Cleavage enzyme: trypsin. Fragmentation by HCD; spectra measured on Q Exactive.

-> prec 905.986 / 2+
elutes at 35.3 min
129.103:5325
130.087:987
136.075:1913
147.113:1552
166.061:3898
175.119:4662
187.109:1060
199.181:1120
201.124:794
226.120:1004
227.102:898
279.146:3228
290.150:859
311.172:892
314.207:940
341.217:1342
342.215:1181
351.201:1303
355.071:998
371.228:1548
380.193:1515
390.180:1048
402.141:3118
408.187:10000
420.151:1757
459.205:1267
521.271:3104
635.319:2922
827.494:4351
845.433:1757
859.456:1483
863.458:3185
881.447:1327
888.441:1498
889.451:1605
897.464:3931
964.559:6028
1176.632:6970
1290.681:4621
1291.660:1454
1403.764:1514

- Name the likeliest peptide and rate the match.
  (fo)-HLEINPDHPIVETLR (probable, 90%)

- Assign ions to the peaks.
  166.06 is b1, 175.12 is y1, 279.15 is b2, 380.19 is a3, 390.18 is b3-H2O, 408.19 is b3, 521.27 is b4, 635.32 is b5, 827.49 is y7, 897.46 is parent-NH3++, 964.56 is y8, 1176.63 is y10, 1290.68 is y11, 1403.76 is y12

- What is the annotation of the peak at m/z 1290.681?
  The signal at m/z 1290.681 corresponds to y11, namely the last 11 residues (NPDHPIVETLR), charge 1+.